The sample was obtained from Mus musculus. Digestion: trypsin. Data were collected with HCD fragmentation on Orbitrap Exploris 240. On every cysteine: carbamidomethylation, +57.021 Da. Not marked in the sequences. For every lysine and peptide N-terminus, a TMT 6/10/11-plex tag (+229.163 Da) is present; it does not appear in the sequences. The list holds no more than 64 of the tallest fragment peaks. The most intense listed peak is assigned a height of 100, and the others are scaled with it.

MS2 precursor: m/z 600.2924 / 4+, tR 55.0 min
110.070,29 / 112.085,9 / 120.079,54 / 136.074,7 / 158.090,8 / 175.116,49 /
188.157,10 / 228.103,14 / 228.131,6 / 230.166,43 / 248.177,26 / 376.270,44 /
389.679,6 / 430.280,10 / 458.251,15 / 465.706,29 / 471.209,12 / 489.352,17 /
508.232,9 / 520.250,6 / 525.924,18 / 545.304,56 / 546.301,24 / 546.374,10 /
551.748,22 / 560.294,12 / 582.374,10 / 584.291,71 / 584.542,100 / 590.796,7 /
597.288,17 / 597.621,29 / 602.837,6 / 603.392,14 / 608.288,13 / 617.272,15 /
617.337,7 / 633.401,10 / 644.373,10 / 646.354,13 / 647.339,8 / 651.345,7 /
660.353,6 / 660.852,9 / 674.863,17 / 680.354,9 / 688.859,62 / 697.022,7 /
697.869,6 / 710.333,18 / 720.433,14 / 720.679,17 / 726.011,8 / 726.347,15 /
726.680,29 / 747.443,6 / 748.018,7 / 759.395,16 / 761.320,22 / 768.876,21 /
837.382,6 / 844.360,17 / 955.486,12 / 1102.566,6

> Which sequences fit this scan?
- SIDVDRGFLSGPM[+15.9949]GSGMRDR - 0.99

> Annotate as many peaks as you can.
112.085 = Imm-R-NH3; 120.079 = Imm-F; 158.090 = y1-NH3; 175.116 = y1; 230.166 = cleaved tag; 389.679 = y7(2+); 430.280 = b2; 458.251 = b6(2+); 545.304 = b3; 560.294 = b8(2+); 584.291 = parent-CH4SO(4+); 584.542 = parent-CH4SO(4+) M+1; 617.272 = y5-NH3; 644.373 = b4; 651.345 = b10-H2O(2+); 660.353 = b10(2+); 660.852 = b10(2+) M+1; 680.354 = b11-NH3(2+); 688.859 = b11(2+); 759.395 = b5; 761.320 = y7-NH3; 955.486 = b7-NH3; 1102.566 = b8-NH3

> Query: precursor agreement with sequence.
The calculated m/z comes out at 600.3006, for an error of -13.6 ppm.

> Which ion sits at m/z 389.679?
The peak at m/z 389.679 is assigned to y7(2+), which represents the last 7 residues (GSGMRDR), charge 2+.